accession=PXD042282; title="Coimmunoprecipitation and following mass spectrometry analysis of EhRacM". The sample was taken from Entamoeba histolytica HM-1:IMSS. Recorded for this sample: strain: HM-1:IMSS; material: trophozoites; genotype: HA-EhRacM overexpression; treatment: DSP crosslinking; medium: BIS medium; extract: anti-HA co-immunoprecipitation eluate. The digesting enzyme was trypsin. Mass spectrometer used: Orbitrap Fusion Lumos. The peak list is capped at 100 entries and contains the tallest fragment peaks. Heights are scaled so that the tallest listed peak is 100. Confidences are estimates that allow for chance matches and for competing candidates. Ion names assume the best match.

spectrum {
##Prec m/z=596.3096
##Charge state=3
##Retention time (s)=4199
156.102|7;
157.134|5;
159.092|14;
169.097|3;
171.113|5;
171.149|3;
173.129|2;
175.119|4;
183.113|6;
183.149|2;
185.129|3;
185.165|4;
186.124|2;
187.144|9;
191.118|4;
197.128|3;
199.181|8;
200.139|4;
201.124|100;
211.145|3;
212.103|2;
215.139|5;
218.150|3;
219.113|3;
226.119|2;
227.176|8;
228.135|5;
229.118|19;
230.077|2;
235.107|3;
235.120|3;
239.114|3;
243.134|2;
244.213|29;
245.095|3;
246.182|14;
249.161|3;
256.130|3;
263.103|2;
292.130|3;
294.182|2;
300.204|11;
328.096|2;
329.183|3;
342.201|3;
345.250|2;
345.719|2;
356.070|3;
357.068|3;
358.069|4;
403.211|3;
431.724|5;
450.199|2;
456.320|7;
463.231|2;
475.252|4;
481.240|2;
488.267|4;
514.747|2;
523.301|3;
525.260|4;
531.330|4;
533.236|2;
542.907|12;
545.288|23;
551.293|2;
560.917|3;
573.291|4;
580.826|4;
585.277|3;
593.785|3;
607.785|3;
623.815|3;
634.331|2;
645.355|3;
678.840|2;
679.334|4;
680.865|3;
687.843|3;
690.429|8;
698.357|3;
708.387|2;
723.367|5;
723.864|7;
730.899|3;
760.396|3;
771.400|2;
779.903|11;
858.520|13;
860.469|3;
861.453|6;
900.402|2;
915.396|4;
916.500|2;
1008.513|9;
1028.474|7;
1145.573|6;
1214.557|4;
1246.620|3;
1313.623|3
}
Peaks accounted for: 246.182 = y2 +VK | 345.250 = y3 +V | 173.129 = y3^2 | 531.330 = y4 +W | 760.396 = y6 +ND | 861.453 = y7 +T | 1008.513 = y8 +F | 1145.573 = y9 +H | 573.291 = y9^2 | 1246.620 = y10 +T | 623.815 = y10^2 | 687.843 = y11^2 +Q | 723.367 = y12^2 +A | 779.903 = y13^2 +L | 229.118 = b2 +DI | 342.201 = b3 +L | 678.840 = y11-H2O^2 | 679.334 = y11-NH3^2 | 201.124 = a2 | 159.092 = W immonium | 723.864 = y12^2 13C
What it could be:
- DILAQTHFTNDWVVK 0.99
Precursor error: +1.1 ppm; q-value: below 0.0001; Measured neutral mass: 1785.907 Da; Stretches of unproven order: D1-I2, N10-D11, V14-K15